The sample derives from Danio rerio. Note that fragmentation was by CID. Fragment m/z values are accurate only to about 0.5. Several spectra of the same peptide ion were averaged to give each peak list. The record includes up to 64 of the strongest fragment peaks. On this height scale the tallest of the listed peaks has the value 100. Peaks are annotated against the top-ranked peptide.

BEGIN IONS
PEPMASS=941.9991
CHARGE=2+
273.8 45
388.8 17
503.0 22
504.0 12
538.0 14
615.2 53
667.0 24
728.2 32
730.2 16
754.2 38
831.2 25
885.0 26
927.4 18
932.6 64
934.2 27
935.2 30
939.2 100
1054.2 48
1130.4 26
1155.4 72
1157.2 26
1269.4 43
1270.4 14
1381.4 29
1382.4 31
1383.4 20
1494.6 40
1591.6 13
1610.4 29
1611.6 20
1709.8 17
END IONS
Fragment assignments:
- y2, 273.8
- y3 or b3, 388.8
- b5, 615.2
- y5, 667.0
- b6, 728.2
- y6, 754.2
- b8-NH3, 927.4
- p-H2O++, 932.6
- y8, 939.2
- y9, 1054.2
- y10, 1155.4
- y12, 1381.4
- y12 isotope, 1382.4
- y13 or b13, 1494.6
- b14-H2O, 1591.6
Assignment: KFLIIITDGQSYDDVR - near certain
PTMs: none
Elemental formula: C85H135N21O27
Share of listed intensity explained: 63%
Bonds covered: 8 of 15